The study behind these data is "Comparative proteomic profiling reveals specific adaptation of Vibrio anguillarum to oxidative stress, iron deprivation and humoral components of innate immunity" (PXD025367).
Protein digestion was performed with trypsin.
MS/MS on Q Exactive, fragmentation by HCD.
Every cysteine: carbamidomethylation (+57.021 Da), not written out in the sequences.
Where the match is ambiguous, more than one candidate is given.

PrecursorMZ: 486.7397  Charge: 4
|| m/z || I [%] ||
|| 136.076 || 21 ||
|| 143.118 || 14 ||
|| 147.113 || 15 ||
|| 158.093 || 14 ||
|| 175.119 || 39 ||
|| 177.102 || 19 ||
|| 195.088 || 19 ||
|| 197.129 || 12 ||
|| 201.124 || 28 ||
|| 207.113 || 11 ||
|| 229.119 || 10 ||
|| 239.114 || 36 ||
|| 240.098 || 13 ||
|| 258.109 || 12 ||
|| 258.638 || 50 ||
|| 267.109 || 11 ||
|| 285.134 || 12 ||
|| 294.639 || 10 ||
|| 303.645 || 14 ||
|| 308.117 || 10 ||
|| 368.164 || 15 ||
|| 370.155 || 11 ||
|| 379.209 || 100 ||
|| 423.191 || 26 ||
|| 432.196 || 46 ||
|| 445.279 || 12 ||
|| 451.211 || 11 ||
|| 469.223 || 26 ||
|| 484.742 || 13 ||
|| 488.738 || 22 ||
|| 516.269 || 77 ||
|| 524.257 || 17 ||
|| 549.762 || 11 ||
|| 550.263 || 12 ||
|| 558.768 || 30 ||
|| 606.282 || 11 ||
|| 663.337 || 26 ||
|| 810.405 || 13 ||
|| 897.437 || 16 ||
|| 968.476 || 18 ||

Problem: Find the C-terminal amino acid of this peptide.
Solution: Arginine (R).

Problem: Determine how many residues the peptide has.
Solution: The peptide has 16 residues.

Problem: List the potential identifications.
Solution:
1) HTMVHEQIASFFHGFR: 0.99

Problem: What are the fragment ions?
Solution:
- y3, 379.21
- y4, 516.27
- y4++, 258.64
- b7++, 432.20
- y1, 175.12
- b2, 239.11
- b10-H2O++, 558.77
- b7-H2O++, 423.19
- y5, 663.34
- b4, 469.22
- b8++, 488.74
- internal HG, 195.09
- y8, 968.48
- b9++, 524.26
- y7, 897.44
- b6++, 368.16
- b5++, 303.65
- y1-NH3, 158.09
- y6, 810.41
- y8++, 484.74
- internal EQ-H2O, 240.10
- internal EQ, 258.11
- internal FH, 285.13
- b4-H2O, 451.21
- b3, 370.16
- internal HE, 267.11
- b5, 606.28
- b5-H2O++, 294.64

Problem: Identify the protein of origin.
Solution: Citrate synthase (EAY07_04315, A0AAW4ACJ3), residues 111 to 126; it is shared, with other genes numbering 2.

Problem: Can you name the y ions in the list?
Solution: y1, y3, y4, y5, y6, y7 and y8.